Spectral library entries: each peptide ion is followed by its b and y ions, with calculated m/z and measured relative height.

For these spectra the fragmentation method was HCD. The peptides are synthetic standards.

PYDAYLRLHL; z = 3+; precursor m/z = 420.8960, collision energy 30
(132.102, 41%)[y1] (261.123, 28%)[b2] (269.161, 56%)[y2] (376.150, 26%)[b3] (407.750, 31%)[y6^2] (440.222, 69%)[b7^2]
(443.269, 65%)[y7^2] (447.187, 19%)[b4] (496.764, 24%)[b8^2] (500.782, 79%)[y8^2] (538.346, 56%)[y4] (565.293, 26%)[b9^2]
(582.314, 100%)[y9^2] (651.430, 79%)[y5] (814.493, 63%)[y6] (879.436, 16%)[b7] (885.531, 82%)[y7] (1000.557, 76%)[y8]

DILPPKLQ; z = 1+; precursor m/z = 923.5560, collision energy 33
(147.076, 4%)[y1] (229.118, 10%)[b2] (260.160, 3%)[y2] (342.202, 5%)[b3] (388.255, 3%)[y3] (439.255, 3%)[b4]
(485.308, 13%)[y4] (582.361, 100%)[y5] (664.403, 1%)[b6] (695.445, 4%)[y6] (777.487, 5%)[b7]

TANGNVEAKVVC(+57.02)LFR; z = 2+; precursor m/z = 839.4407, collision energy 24
(175.119, 12%)[y1] (322.187, 7%)[y2] (435.271, 7%)[y3] (458.199, 8%)[b5] (557.268, 37%)[b6] (595.302, 38%)[y4]
(694.370, 43%)[y5] (696.377, 43%)[y12^2] (753.398, 100%)[y13^2] (793.439, 54%)[y6] (885.442, 12%)[b9] (921.534, 41%)[y7]
(984.511, 30%)[b10] (992.571, 61%)[y8] (1083.579, 13%)[b11] (1121.614, 89%)[y9] (1220.682, 14%)[y10]

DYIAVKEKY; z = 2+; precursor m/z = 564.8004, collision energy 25
(182.081, 15%)[y1] (279.098, 77%)[b2] (310.176, 8%)[y2] (369.213, 3%)[y6^2] (392.182, 34%)[b3] (425.755, 50%)[y7^2]
(439.219, 5%)[y3] (463.219, 23%)[b4] (474.263, 5%)[b8^2] (507.287, 20%)[y8^2] (562.287, 9%)[b5] (567.314, 25%)[y4]
(666.382, 29%)[y5] (737.419, 100%)[y6] (819.425, 9%)[b7] (850.503, 46%)[y7] (947.520, 14%)[b8]

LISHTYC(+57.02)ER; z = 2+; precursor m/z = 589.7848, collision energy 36
(175.119, 24%)[y1] (227.175, 16%)[b2] (433.185, 37%)[y6^2] (464.192, 10%)[y3] (476.701, 22%)[y7^2] (533.243, 8%)[y8^2]
(627.255, 52%)[y4] (728.303, 100%)[y5] (865.362, 27%)[y6] (952.394, 90%)[y7] (1065.478, 6%)[y8]

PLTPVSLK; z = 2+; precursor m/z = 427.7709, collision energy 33
(147.113, 36%)[y1] (211.144, 63%)[b2] (260.197, 14%)[y2] (272.179, 7%)[y5^2] (312.192, 27%)[b3] (347.229, 52%)[y3]
(446.297, 10%)[y4] (508.313, 3%)[b5] (543.350, 100%)[y5] (644.398, 98%)[y6] (757.482, 45%)[y7]

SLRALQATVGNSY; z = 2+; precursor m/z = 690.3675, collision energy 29
(182.081, 47%)[y1] (201.123, 9%)[b2] (269.113, 67%)[y2] (335.206, 2%)[b6^2] (357.224, 9%)[b3] (370.724, 4%)[b7^2]
(383.156, 5%)[y3] (421.248, 14%)[b8^2] (428.262, 5%)[b4] (440.178, 6%)[y4] (470.782, 4%)[b9^2] (499.293, 8%)[b10^2]
(539.246, 12%)[y5] (541.346, 26%)[b5] (556.315, 2%)[b11^2] (599.831, 45%)[b12^2] (640.294, 5%)[y6] (669.404, 50%)[b6]
(711.331, 3%)[y7] (740.441, 41%)[b7] (841.489, 70%)[b8] (940.557, 100%)[b9] (997.579, 45%)[b10] (1111.622, 40%)[b11]
(1198.654, 11%)[b12]

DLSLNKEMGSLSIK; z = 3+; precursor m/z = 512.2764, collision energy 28
(147.113, 6%)[y1] (229.118, 16%)[b2] (260.197, 2%)[y2] (316.150, 4%)[b3] (347.229, 3%)[y3] (460.313, 1%)[y4]
(496.776, 3%)[y9^2] (547.345, 2%)[y5] (553.797, 13%)[y10^2] (604.366, 14%)[y6] (610.339, 12%)[y11^2] (653.855, 100%)[y12^2]
(735.407, 6%)[y7] (800.415, 4%)[b7] (864.450, 5%)[y8] (992.544, 1%)[y9]

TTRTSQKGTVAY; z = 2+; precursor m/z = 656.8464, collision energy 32
(182.081, 31%)[y1] (203.103, 12%)[b2] (253.118, 40%)[y2] (352.187, 10%)[y3] (359.204, 28%)[b3] (402.222, 11%)[b7^2]
(430.733, 30%)[b8^2] (460.251, 11%)[b4] (481.257, 73%)[b9^2] (530.791, 63%)[b10^2] (547.283, 27%)[b5] (566.309, 44%)[b11^2]
(638.351, 13%)[y6] (675.342, 100%)[b6] (803.437, 86%)[b7] (860.458, 43%)[b8] (961.506, 34%)[b9] (1060.575, 14%)[b10]
(1131.612, 9%)[b11]